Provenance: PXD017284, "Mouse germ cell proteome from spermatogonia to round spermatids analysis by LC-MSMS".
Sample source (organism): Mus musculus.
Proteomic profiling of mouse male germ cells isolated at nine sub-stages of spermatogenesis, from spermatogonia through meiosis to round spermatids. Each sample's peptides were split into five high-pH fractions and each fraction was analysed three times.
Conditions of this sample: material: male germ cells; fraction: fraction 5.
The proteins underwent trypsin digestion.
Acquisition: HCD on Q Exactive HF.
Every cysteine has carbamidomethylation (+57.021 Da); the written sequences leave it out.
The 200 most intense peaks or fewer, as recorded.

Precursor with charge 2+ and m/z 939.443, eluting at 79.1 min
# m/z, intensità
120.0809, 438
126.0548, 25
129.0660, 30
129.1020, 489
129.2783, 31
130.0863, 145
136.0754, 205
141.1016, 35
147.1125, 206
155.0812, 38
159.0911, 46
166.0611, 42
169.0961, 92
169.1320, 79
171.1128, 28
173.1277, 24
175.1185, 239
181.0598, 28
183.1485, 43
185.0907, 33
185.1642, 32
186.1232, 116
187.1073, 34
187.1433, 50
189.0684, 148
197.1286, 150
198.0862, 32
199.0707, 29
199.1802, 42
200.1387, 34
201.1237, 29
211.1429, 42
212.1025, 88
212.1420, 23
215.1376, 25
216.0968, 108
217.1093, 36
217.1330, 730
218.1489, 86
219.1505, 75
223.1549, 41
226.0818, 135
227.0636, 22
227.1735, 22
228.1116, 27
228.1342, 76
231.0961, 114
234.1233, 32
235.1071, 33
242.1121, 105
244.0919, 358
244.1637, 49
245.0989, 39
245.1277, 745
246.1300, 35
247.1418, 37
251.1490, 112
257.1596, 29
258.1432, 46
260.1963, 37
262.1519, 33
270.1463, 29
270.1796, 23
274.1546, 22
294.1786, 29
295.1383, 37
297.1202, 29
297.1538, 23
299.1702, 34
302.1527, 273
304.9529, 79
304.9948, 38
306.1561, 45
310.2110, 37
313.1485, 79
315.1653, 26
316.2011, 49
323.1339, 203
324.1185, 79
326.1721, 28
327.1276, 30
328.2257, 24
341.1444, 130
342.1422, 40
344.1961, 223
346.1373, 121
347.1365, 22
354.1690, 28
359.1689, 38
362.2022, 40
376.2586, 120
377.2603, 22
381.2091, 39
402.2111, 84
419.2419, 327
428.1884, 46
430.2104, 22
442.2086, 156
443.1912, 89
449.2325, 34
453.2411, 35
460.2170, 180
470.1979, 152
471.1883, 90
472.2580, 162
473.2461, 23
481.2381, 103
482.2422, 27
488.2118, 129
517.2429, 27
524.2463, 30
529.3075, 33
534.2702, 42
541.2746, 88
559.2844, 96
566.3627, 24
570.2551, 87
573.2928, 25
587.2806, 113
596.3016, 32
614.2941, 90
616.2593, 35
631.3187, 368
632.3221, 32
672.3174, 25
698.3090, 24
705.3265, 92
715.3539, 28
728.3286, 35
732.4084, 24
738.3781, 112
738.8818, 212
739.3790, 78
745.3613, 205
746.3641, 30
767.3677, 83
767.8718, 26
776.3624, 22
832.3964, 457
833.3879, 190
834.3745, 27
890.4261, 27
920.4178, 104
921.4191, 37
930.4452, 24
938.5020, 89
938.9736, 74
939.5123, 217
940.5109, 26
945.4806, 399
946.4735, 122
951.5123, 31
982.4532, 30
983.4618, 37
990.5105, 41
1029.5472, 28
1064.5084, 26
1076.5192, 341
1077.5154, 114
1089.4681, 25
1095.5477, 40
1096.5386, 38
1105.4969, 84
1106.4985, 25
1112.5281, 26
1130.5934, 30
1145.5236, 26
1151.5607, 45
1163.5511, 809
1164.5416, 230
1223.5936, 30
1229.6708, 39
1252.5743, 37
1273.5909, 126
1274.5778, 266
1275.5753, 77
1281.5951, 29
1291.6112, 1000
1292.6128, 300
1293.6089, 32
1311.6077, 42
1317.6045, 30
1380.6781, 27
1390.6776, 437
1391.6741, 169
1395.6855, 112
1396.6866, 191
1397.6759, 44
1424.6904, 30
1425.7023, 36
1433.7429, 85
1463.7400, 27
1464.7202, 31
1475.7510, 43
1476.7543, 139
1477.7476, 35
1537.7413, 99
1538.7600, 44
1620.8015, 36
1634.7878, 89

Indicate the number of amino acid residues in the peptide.
Peptide length = 16 residues.

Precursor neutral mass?
Neutral mass = 2 × (m/z − 1.00728) = 1876.871 Da.

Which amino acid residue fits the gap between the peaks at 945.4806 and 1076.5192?
With a residue mass of 131.0405, methionine (M) matches the gap of 131.0386.

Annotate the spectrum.
ion	m/z
y1 +R	175.1185
y2 +M	306.1561
y3 +L	419.2419
y4 +D	534.2702
y5 +P	631.3187
y6 +N	745.3613
y7 +S	832.3964
y8 +L	945.4806
y8 2+	473.2461
y9 +M	1076.5192
y10 +S	1163.5511
y11 +Q	1291.6112
y12 +V	1390.6776
y13 +F	1537.7413
y14 +P	1634.7878
b2 +EN	244.0919
b3 +P	341.1444
b4 +F	488.2118
b5 +V	587.2806
y3-NH3	402.2111
y4-NH3	517.2429
y5-NH3	614.2941
y11-H2O	1273.5909
y11-NH3	1274.5778
b2-H2O	226.0818
b2-NH3	227.0636
b3-H2O	323.1339
b3-NH3	324.1185
b4-H2O	470.1979
b4-NH3	471.1883
b5-NH3	570.2551
b6-NH3	698.3090
a2	216.0968
a3	313.1485
a4	460.2170
a5	559.2844
p-H2O 2+	930.4452
int LS-CO	173.1277
int VQ-CO	200.1387
int LS	201.1237
int NP	212.1025
int PF-CO	217.1330
int FV-CO	219.1505
int VQ	228.1342
int PF	245.1277
int FV	247.1418
int VQS-H2O	297.1538
int VQS	315.1653
int PDL	326.1721
int NPD	327.1276
int PFV	344.1961
int QSM	347.1365
int NPF	359.1689
Imm-F	120.0809
int PF iso1	246.1300
y5 iso1	632.3221
y6 iso1	746.3641
y9 iso1	1077.5154
y11-NH3 iso1	1275.5753
y11 iso1	1292.6128
y11 iso2	1293.6089
y12 iso1	1391.6741

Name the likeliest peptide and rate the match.
1. ENPFVQSMLSNPDLMR (0.99)

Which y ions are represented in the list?
y1, y2, y3, y4, y5, y6, y7, y8, y9, y10, y11, y12, y13 and y14.

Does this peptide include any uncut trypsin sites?
There are none.

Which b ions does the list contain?
b2, b3, b4 and b5.